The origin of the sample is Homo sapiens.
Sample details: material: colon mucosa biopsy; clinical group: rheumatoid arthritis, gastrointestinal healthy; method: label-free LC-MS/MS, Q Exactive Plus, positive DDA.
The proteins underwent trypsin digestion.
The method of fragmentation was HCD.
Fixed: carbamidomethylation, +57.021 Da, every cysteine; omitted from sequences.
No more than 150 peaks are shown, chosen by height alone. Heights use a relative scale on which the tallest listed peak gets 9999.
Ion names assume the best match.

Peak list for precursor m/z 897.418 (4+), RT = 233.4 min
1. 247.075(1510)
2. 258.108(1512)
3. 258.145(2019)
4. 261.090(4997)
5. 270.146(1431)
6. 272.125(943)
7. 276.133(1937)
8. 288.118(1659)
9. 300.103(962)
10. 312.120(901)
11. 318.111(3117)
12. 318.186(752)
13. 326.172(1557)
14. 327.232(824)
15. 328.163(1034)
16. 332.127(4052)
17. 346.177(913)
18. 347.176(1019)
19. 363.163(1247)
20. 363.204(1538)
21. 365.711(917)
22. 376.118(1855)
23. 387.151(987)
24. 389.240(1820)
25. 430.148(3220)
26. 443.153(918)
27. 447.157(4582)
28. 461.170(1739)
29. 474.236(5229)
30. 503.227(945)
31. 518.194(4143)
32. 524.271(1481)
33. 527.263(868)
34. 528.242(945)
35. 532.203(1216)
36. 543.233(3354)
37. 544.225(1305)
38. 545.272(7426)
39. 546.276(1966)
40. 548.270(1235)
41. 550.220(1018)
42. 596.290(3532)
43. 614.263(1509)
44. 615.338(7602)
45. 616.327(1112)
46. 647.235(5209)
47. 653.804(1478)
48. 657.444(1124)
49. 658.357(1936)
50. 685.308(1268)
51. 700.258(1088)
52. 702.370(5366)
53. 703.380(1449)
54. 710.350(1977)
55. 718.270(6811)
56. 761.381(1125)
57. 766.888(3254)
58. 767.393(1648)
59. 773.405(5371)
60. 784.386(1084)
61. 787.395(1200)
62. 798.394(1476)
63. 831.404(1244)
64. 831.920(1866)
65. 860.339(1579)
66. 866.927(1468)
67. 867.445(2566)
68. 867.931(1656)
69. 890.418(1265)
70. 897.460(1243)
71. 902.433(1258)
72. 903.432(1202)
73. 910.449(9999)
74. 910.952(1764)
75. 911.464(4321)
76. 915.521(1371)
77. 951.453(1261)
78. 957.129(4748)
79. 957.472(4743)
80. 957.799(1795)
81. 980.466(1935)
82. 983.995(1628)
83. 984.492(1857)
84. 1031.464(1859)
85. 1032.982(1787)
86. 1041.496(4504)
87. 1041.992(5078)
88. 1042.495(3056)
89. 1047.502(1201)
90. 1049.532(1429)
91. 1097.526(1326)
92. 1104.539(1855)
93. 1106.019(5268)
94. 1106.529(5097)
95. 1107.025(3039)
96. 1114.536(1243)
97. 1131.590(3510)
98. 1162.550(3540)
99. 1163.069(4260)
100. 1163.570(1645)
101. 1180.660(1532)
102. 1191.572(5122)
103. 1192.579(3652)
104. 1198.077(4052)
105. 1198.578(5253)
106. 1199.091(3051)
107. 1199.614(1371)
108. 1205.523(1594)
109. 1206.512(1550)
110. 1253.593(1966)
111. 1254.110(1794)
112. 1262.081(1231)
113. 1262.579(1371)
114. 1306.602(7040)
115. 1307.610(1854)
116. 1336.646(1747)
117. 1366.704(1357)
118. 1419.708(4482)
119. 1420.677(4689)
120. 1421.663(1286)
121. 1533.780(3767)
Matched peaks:
- y8, 910.449
- y5, 615.338
- int. PTFQA, 545.272
- y12, 1306.602
- b7, 718.270
- y7, 773.405
- y6, 702.370
- y20++, 1106.019
- y22++ M+1, 1198.578
- int. PTFQ, 474.236
- b6, 647.235
- y11, 1191.572
- y20++ M+1, 1106.529
- y19++ M+1, 1041.992
- int. ME, 261.090
- b4, 447.157
- y19++, 1041.496
- y13, 1419.708
- b5, 518.194
- int. MEA, 332.127
- y22++, 1198.077
- y11 M+1, 1192.579
- y21++, 1162.550
- y11++, 596.290
- y14++, 766.888
- b3, 318.111
- y19++ M+2, 1042.495
- y20++ M+2, 1107.025
- y2-H2O, 258.145
- y13++, 710.350
- int. PTFQA M+1, 546.276
- y23-NH3++, 1253.593
- int. FQ, 276.133
- int. PTFQAL, 658.357
- y27+++, 980.466
- y18++ M+1, 984.492
- int. DME, 376.118
- y10, 1104.539
- y12 M+1, 1307.610
- y3, 389.240
- y19-NH3++, 1032.982
- int. MEAE, 461.170
- int. SAE, 288.118
- y14++ M+1, 767.393
- y18++, 983.995
- int. DM, 247.075
- y9++, 524.271
- y12++, 653.804
- y16++, 866.927
- y6 M+1, 703.380
- int. APT, 270.146
- y23++ M+1, 1262.579
- y15++, 831.404
- y23++, 1262.081
- y9, 1047.502
- b7-H2O, 700.258
- int. PTF-H2O, 328.163
- b3-H2O, 300.103
- int. AEA, 272.125
- int. PTF, 346.177
Top candidate: ADMEAEAPTFQALEDFSAELIDSGHHASPEIEK at M+1
Certainty: good, 90%
Alternatives: none close
Elemental formula: C155H233N39O57S; Intensity explained: 64%; From protein: Spectrin alpha chain, erythrocytic 1 (SPTA1, P02549); Protein positions: 1336-1368; Taxon: Homo sapiens; Measured neutral mass: 3585.643 Da (M+1 peak); Order not shown by the fragments: A1-M3, P8-F10, F16-S17, P29-E30, I31-K33